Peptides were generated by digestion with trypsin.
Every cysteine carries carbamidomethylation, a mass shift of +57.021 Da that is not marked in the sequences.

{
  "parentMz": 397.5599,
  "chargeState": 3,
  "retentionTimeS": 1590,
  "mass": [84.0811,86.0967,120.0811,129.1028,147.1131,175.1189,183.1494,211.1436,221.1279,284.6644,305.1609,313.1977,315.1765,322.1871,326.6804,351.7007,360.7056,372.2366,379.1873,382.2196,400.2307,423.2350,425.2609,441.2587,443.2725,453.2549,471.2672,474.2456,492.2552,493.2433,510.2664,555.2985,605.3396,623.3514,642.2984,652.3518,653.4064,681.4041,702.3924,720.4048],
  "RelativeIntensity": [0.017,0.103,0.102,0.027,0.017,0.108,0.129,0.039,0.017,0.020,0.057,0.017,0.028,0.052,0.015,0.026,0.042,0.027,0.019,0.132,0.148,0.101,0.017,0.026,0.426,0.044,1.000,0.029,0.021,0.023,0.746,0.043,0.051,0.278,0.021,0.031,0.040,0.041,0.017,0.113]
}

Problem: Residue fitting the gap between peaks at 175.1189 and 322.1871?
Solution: Delta = 147.0682; match: phenylalanine (F) (residue mass 147.0684).

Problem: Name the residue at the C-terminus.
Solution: R (arginine).

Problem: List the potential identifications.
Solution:
1) RGVSAPLSTFR (confidence 99%)

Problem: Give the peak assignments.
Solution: 86.0967: Imm-L/I; 120.0811: Imm-F; 175.1189: y1; 183.1494: int(PL-CO); 211.1436: int(PL); 284.6644: b6 2+; 305.1609: y2-NH3; 313.1977: b3; 322.1871: y2; 351.7007: y6-H2O 2+; 360.7056: y6 2+; 372.2366: a4; 382.2196: b4-H2O; 400.2307: b4; 423.2350: y3; 443.2725: a5; 453.2549: b5-H2O; 471.2672: b5; 492.2552: y4-H2O; 493.2433: y4-NH3; 510.2664: y4; 605.3396: y5-H2O; 623.3514: y5; 653.4064: a7; 681.4041: b7; 702.3924: y6-H2O; 720.4048: y6